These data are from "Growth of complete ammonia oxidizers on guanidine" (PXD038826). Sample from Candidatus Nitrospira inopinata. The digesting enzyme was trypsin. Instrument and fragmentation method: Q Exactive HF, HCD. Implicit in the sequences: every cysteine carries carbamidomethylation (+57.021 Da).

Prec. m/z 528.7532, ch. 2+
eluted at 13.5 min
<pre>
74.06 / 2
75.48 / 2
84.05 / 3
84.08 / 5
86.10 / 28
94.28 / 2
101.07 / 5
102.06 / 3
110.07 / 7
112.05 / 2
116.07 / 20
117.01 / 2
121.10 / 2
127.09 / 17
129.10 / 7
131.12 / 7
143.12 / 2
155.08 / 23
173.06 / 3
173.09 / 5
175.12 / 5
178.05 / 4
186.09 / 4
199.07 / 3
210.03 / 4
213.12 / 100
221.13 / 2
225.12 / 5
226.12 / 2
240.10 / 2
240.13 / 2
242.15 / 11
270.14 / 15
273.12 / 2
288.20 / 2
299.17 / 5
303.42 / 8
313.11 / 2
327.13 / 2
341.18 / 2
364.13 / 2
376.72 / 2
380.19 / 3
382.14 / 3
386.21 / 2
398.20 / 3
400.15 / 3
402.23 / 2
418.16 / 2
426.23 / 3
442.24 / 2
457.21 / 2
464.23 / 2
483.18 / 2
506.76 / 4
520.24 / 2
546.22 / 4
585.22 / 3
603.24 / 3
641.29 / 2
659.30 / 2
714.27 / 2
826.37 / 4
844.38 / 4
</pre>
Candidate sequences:
1) IQGSGSEQGPP, 99%
Mods: none | Molecular formula: C43H69N13O18 | Calculated mass: 1055.4884 Da | Bonds covered: 7 of 10 | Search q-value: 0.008 | Protein: Putative Phosphate binding protein of ABC-type phosphate transport system (NITINOP_1321, A0A0S4KSZ4) | Residues: 83-93 | Measured neutral mass: 1055.492 Da | Termini: one end was not made by the enzyme | Stretches of unproven order: I1-Q2, G5-E7
Explained peaks:
116.07: y1+ +P
213.12: y2+ +P
270.14: y3+ +G
398.20: y4+ +Q
242.15: b2+ +IQ
299.17: b3+ +G
386.21: b4+ +S
659.30: b7+ +GSE
844.38: b9+ +QG
380.19: y4-H2O+
225.12: b2-NH3+
641.29: b7-H2O+
826.37: b9-H2O+
520.24: precursor-NH3++
127.09: internal GP-CO
155.08: internal GP
186.09: internal QG
273.12: internal QGS
84.05: E-H2O immonium
86.10: L/I immonium
101.07: Q immonium
102.06: E immonium